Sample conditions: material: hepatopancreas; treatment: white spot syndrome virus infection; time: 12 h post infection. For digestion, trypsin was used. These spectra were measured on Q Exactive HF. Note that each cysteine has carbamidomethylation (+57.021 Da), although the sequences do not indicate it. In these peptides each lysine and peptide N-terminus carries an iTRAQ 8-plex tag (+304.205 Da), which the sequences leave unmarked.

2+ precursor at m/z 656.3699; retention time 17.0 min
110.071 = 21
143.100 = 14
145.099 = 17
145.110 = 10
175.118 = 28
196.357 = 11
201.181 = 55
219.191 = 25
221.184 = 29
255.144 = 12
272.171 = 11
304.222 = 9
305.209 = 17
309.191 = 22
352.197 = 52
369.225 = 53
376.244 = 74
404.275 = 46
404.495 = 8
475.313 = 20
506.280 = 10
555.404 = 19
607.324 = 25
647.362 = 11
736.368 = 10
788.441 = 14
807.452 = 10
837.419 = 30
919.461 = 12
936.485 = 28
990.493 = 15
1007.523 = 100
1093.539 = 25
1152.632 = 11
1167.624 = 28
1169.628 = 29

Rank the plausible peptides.
AVTETHPPR
Confidence in the match: 99%

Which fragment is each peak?
immonium H 110.071, y1 175.118, y2-NH3 255.144, y2 272.171, whole tag 305.209, y3-NH3 352.197, y3 369.225, b1 376.244, b2 475.313, y4 506.280, y5 607.324, precursor-H2O 2+ 647.362, y6 736.368, b5-H2O 788.441, y7 837.419, y8-NH3 919.461, y8 936.485